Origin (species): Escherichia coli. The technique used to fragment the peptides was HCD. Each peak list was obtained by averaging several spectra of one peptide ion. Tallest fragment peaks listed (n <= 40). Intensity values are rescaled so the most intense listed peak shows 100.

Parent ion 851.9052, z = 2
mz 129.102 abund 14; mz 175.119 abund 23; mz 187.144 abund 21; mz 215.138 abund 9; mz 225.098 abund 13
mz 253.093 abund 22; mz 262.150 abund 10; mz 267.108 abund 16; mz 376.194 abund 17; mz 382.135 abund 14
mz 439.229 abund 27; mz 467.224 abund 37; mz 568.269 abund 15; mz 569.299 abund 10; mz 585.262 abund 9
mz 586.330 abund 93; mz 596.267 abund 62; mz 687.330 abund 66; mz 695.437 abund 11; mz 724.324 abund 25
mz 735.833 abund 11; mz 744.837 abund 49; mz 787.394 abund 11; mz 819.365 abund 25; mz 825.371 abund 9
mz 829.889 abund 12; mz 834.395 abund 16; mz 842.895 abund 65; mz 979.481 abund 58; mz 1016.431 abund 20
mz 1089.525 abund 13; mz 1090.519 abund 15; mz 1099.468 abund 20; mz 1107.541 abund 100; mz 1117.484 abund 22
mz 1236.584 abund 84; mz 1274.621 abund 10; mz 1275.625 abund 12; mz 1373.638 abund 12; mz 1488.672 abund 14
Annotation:
175.12 → y1
187.14 → a2
215.14 → b2
225.10 → int(DH-CO)
253.09 → int(DH)
262.15 → y2
267.11 → int(HE)
376.19 → y3
382.14 → int(DHE)
439.23 → a4
467.22 → b4
568.27 → a5
569.30 → y5-NH3
586.33 → y5
596.27 → b5
687.33 → y11++
724.32 → b6
735.83 → y12-H2O++
744.84 → y12++
842.90 → p-H2O++
979.48 → y8
1016.43 → b8
1089.53 → y9-H2O
1090.52 → y9-NH3
1099.47 → b9-H2O
1107.54 → y9
1117.48 → b9
1236.58 → y10
1373.64 → y11
1488.67 → y12
Best match: TLDHEQEYTPINSR
Estimated confidence: 0.99
Next best: nothing close
Elemental formula: C72H111N21O27 | Theoretical neutral mass: 1701.7958 Da | Explained intensity: 88% | Species: Escherichia coli | Residues the ladder does not order: T1-L2, E7-Y8, P10-I11